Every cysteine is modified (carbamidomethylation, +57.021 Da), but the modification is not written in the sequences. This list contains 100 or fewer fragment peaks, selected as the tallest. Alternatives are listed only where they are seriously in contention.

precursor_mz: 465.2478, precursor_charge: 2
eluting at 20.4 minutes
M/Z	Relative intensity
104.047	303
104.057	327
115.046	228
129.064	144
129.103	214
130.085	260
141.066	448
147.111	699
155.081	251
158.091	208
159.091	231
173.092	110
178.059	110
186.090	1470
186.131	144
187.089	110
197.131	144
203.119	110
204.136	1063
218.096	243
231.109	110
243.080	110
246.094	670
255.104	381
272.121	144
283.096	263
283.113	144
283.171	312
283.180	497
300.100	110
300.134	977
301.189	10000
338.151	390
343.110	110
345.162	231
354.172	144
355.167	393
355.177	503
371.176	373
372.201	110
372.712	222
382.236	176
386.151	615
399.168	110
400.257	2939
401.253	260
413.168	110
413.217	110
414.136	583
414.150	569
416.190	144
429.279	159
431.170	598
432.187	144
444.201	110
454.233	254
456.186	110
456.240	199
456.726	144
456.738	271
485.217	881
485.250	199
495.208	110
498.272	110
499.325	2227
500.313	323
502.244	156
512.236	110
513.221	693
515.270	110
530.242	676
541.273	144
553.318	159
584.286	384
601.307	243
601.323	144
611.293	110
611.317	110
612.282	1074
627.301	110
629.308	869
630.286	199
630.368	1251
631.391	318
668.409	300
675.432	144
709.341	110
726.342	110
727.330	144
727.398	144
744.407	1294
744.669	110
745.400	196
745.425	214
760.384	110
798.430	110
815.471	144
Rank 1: GGANMVVPGK
Certainty: very high, 99%
Modifications: none | Precursor error: +1.1 ppm | Intensity explained: 72% | Backbone bonds with an ion: 8 of 9 | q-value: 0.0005
Annotation: 301.189 [y3], 400.257 [y4], 499.325 [y5], 186.090 [b3], 744.407 [y7], 630.368 [y6], 612.282 [b7-NH3], 204.136 [y2], 300.134 [b4], 629.308 [b7], 147.111 [y1], 513.221 [b6-NH3], 530.242 [b6], 246.094 [int(NM)], 431.170 [b5], 414.150 [b5-NH3], 283.180 [y3-H2O], 456.738 [parent-NH3++], 283.096 [b4-NH3], 130.085 [y1-NH3], 401.253 [y4 isotope], 155.081 [int(PG)], 218.096 [int(NM-CO)], 345.162 [int(NMV)], 115.046 [b2], 372.712 [y7++], 129.103 [y1-H2O], 158.091 [a3], 456.240 [parent-H2O++], 745.400 [y7 isotope], 502.244 [a6], 129.064 [int(GA)], 197.131 [int(VP)], 601.323 [a7], 727.398 [y7-NH3], 815.471 [y8], 413.168 [b5-H2O], 512.236 [b6-H2O], 611.293 [b7-H2O], 709.341 [b8-NH3], 726.342 [b8], 798.430 [y8-NH3]

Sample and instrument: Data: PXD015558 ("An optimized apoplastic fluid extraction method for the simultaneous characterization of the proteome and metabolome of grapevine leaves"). This one is from Vitis vinifera. Sample conditions: material: leaf apoplastic fluid; extract: apoplastic proteins, methanol/ammonium acetate precipitated, in-gel trypsin digest. The proteins had been digested by trypsin. For these measurements the instrument was TripleTOF 6600.